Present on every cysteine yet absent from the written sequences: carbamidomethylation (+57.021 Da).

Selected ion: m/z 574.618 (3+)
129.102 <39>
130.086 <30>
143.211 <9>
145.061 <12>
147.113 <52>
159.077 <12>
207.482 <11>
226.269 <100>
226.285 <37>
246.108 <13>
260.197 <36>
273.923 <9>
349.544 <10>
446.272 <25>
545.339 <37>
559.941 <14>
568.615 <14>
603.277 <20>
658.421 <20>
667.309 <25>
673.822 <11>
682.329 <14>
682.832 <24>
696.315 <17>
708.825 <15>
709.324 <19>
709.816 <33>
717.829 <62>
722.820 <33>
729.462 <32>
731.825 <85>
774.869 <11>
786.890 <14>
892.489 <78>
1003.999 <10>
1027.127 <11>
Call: SGTLSLAGHTIEAGEIK with a calcium ion in place of two protons (+37.947 Da); the site is not settled
Match confidence: 40%
Lower-ranked matches: -
Matched peaks: {"y1+": 147.113, "y2+": 260.197, "y13++": 682.329, "b2+": 145.061, "b3+": 246.108, "b12++": 603.277, "b14++": 667.309, "b15++": 731.825, "y1-H2O+": 129.102, "y1-NH3+": 130.086, "y13-NH3++": 673.822, "b15-H2O++": 722.820, "prec-H2O+++": 568.615}

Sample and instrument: Species listed for the study: Synechocystis sp. PCC 6803 and Chlamydomonas reinhardtii. Recorded for this sample: extract: co-immunoprecipitation eluate, in-gel trypsin digest. Enzyme: trypsin. Precursors were fragmented using HCD.